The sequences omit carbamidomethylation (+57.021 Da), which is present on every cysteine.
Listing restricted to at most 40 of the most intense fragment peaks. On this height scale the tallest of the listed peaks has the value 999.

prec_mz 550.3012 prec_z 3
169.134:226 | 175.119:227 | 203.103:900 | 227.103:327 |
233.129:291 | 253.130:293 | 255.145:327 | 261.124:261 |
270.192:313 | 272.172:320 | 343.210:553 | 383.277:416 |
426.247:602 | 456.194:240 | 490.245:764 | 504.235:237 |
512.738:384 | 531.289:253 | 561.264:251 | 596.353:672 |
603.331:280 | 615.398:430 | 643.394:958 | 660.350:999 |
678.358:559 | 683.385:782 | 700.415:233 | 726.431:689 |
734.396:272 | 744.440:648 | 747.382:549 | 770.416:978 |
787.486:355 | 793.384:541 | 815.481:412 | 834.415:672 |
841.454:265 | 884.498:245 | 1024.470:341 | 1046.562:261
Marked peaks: y1 +R = 175.119 | y2 +P = 272.172 | y3 +A = 343.210 | y4 +M[Oxidation] = 490.245 | y5 +L = 603.331 | y6 +G = 660.350 | y7 +S = 747.382 | y8 +S = 834.415 | b2 +IR = 270.192 | b3 +L = 383.277 | b5 +PY = 643.394 | b6 +T = 744.440 | b7 +A = 815.481 | b10 +SSG = 1046.562 | y2-NH3 = 255.145 | y4-CH4SO = 426.247 | y6-CH4SO = 596.353 | y7-CH4SO = 683.385 | y8-CH4SO = 770.416 | y9-CH4SO = 841.454 | b6-H2O = 726.431 | b8-H2O = 884.498 | a5 = 615.398 | a7 = 787.486 | internal PY-CO = 233.129 | internal PY = 261.124
Putative peptide: IRLPYTASSGLM[Oxidation]APR (prob. 0.99)
PTMs: oxidation on M12
Chemical formula: C72H121N21O21S
Error: +3.1 ppm
Explained intensity: 72%
Bond coverage: 12 of 14
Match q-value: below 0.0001
Protein: V-type proton ATPase subunit S1 (Atp6ap1, Q9R1Q9)
Position in protein: 173-187
Order taken from the database: I1-R2, P4-Y5

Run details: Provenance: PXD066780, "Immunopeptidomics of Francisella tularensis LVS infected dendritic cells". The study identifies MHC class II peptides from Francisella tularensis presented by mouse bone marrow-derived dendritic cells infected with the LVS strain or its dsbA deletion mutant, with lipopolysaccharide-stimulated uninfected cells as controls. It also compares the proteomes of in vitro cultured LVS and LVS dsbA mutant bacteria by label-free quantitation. Which protease was used? None; the peptides were measured undigested. Which instrument? Q Exactive.